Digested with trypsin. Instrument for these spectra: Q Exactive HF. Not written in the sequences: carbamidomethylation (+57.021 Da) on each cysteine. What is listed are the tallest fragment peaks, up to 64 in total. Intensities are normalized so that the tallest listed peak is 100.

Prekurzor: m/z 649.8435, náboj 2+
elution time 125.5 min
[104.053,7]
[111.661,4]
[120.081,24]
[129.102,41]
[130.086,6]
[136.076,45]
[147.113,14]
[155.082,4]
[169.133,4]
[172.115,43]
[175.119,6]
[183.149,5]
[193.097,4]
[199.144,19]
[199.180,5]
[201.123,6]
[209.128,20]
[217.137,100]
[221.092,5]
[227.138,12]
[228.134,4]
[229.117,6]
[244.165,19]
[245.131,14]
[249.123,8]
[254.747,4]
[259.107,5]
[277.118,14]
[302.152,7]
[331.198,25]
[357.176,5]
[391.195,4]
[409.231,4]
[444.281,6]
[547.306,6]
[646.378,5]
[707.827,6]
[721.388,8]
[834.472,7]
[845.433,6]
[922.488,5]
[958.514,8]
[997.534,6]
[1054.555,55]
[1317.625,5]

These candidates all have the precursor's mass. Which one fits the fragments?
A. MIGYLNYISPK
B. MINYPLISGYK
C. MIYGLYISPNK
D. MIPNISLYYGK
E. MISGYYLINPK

The peptide is MIGYLNYISPK (A). Matched b and y ions per candidate: 10 for A, 3 for B, 5 for C, 3 for D and 4 for E.

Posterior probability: 0.99
Fragment annotation: 104.05 Imm-M, 129.10 y1-H2O, 130.09 y1-NH3, 136.08 Imm-Y, 147.11 y1, 193.10 int(GY-CO), 201.12 int(IS), 217.14 a2, 221.09 int(GY), 227.14 y2-NH3, 228.13 int(LN), 244.17 y2, 245.13 b2, 302.15 b3, 331.20 y3, 391.20 int(YLN), 444.28 y4, 721.39 y6, 834.47 y7, 997.53 y8, 1054.56 y9